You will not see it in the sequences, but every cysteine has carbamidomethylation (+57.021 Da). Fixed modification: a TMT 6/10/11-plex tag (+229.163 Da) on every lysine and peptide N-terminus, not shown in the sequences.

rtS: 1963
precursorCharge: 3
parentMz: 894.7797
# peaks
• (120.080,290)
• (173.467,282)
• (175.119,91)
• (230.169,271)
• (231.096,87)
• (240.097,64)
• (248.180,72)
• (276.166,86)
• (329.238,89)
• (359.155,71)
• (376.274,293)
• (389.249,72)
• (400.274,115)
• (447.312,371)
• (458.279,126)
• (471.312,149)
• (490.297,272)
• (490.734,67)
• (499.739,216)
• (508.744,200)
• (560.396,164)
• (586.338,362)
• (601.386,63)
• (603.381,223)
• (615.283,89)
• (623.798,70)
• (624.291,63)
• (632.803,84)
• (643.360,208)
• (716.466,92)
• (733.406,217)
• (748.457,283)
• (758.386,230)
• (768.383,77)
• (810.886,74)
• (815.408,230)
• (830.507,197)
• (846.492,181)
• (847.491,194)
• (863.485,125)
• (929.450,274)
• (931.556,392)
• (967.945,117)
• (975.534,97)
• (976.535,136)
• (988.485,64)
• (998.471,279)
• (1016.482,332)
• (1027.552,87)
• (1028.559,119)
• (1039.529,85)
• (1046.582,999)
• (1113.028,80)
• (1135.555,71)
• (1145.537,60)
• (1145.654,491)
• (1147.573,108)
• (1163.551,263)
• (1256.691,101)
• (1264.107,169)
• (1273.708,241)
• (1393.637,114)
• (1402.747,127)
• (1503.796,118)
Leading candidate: LDAGFIEGDTVSEAYDGMIAK plus a sodium ion in place of a proton (+21.982 Da), site not determined
Reliability: highly likely, 90%
Next best: none
Precursor neutral mass: 2681.317 Da
Explained peaks: 120.08 -> imm F, 230.17 -> intact tag, 376.27 -> y1, 447.31 -> y2, 458.28 -> b2, 560.40 -> y3, 586.34 -> b4, 733.41 -> b5, 748.46 -> y5, 768.38 -> y12++, 846.49 -> b6, 847.49 -> b6 iso1, 863.49 -> y6, 975.53 -> b7, 1113.03 -> y19++, 1147.57 -> b9

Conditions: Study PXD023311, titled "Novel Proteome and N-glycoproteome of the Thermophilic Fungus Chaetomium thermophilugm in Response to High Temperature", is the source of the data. The analysed material came from Thermochaetoides thermophila. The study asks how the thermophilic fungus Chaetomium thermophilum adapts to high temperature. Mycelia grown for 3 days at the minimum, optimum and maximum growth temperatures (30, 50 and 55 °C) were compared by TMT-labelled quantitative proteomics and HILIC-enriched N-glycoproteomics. The sample: strain: CGMCC 3.17990; material: mycelium; medium: CCM medium; time: 3 days growth; temperature: 30, 50 and 55 °C mixed in one TMT set; fraction: 11. Proteolytic enzyme: trypsin. Acquired on Q Exactive Plus with HCD.